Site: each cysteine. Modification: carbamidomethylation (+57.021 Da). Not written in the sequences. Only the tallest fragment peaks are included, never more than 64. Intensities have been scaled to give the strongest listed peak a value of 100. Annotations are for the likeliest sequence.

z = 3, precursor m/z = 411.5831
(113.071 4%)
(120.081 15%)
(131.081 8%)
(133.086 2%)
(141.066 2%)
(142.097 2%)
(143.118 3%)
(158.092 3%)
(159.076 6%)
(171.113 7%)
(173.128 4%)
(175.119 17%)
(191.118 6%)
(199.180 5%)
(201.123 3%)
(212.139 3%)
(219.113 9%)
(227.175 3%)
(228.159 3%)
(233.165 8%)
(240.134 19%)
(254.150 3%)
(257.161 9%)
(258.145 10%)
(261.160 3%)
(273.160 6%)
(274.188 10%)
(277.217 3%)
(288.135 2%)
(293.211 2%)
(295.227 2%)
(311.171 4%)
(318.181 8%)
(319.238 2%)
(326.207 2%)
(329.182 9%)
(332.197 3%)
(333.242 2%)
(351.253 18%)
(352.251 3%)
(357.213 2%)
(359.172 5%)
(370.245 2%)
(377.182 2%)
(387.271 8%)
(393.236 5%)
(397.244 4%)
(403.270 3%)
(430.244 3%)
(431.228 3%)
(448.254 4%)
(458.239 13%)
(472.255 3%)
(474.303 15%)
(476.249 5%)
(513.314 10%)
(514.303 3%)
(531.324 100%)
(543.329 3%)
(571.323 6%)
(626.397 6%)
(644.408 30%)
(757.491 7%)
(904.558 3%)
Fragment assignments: immonium F (120.08); a2 (131.08); b2-H2O (141.07); internal VA-CO (143.12); y1-NH3 (158.09); b2 (159.08); internal VA (171.11); internal TV-CO (173.13); y1 (175.12); internal AF-CO (191.12); internal II-CO (199.18); internal TV (201.12); internal AF (219.11); internal II (227.18); internal FI-CO (233.17); b3-H2O (240.13); y2-NH3 (257.16); b3 (258.15); internal FI (261.16); y2 (274.19); b4-H2O (311.17); internal VAF (318.18); b4 (329.18); internal AFI (332.20); internal GSLV (357.21); y3-NH3 (370.25); y3 (387.27); a5 (448.25); b5-H2O (458.24); y4 (474.30); b5 (476.25); y5-H2O (513.31); y5-NH3 (514.30); y5 (531.32); b6-H2O (571.32); y6-H2O (626.40); y6 (644.41); y7 (757.49); y8 (904.56)
First choice: GTVAFIIGSLVR (0.99)
Neutral mass: 1231.727 Da
Stretches of unproven order: G1-T2

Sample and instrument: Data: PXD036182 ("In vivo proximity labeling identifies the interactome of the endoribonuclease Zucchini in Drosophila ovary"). Organism of origin: Drosophila melanogaster. Experimental condition: material: ovary; genotype: transgenic Zucchini-TurboID; treatment: bait: Zucchini-TurboID; extract: streptavidin-enriched biotinylated peptides. The proteins had been digested by trypsin. Instrument: Orbitrap Eclipse; fragmentation: HCD.